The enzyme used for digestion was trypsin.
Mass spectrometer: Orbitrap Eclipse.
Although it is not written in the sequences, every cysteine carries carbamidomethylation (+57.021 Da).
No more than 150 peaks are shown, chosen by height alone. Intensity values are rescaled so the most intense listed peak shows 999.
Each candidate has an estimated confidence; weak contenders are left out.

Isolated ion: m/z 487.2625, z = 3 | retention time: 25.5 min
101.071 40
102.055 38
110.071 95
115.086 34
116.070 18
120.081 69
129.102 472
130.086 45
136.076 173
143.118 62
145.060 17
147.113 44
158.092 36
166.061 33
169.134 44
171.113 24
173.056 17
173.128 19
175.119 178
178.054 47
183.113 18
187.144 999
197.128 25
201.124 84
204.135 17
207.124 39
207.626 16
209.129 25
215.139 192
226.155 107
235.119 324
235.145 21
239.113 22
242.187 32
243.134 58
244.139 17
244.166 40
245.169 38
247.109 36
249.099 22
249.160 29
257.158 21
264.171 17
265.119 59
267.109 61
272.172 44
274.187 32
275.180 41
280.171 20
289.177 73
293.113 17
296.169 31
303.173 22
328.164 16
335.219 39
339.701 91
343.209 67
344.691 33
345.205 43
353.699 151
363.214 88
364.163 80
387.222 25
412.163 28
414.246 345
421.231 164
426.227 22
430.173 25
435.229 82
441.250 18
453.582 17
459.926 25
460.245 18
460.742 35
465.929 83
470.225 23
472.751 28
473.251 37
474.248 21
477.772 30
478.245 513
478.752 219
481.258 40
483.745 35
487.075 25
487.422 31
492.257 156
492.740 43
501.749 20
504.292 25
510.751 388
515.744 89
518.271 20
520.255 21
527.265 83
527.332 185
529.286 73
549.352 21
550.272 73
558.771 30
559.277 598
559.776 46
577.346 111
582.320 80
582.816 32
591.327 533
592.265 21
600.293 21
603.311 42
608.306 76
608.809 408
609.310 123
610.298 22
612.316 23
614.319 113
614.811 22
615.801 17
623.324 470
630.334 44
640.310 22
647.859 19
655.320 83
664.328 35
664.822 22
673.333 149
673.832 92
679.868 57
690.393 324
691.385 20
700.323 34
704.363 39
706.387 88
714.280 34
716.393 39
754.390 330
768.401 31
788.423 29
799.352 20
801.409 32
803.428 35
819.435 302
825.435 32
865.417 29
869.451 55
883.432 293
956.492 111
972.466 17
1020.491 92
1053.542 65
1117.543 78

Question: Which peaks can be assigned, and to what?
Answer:
- y1, 175.119
- y2, 274.187
- y4, 478.245
- y5, 591.327
- y5 2+, 296.169
- y6, 754.390
- y7, 883.432
- y8, 1020.491
- y8 2+, 510.751
- y9, 1117.543
- y9 2+, 559.277
- y10 2+, 623.324
- y11 2+, 679.868
- y11 3+, 453.582
- b2, 215.139
- b5, 577.346
- b5 2+, 289.177
- b6, 706.387
- b6 2+, 353.699
- b7, 869.451
- b7 2+, 435.229
- y1-NH3, 158.092
- y2-NH3, 257.158
- y4-CH4SO, 414.246
- y5-CH4SO, 527.332
- y5-CH4SO 2+, 264.171
- y6-CH4SO, 690.393
- y7-CH4SO, 819.435
- y7-H2O, 865.417
- y8-CH4SO, 956.492
- y8-CH4SO 2+, 478.752
- y8-H2O 2+, 501.749
- y9-CH4SO, 1053.542
- y9-H2O 2+, 550.272
- y10-H2O 2+, 614.319
- y10-NH3 2+, 614.811
- b2-H2O, 197.128
- b5-H2O 2+, 280.171
- b6-H2O 2+, 344.691
- b7-H2O 2+, 426.227
- a2, 187.144
- a5, 549.352
- parent-CH4SO 3+, 465.929
- parent-H2O 3+, 481.258
- IG-CO internal, 143.118
- IG internal, 171.113
- PH-CO internal, 207.124
- KP internal, 226.155
- PH internal, 235.119
- HE-CO internal, 239.113
- LK internal, 242.187
- HE-H2O internal, 249.099
- EY-CO internal, 265.119
- HE internal, 267.109
- EY internal, 293.113
- KPH internal, 363.214
- PHE internal, 364.163
- HEY-H2O internal, 412.163
- HEY internal, 430.173
- KPHE internal, 492.257
- PHEYI internal, 640.310
- immonium E, 102.055
- immonium H, 110.071
- immonium Y, 136.076
- y9 2+ iso1, 559.776

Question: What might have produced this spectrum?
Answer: TLKPHEYIGM(+15.99)VR (confident, 99%)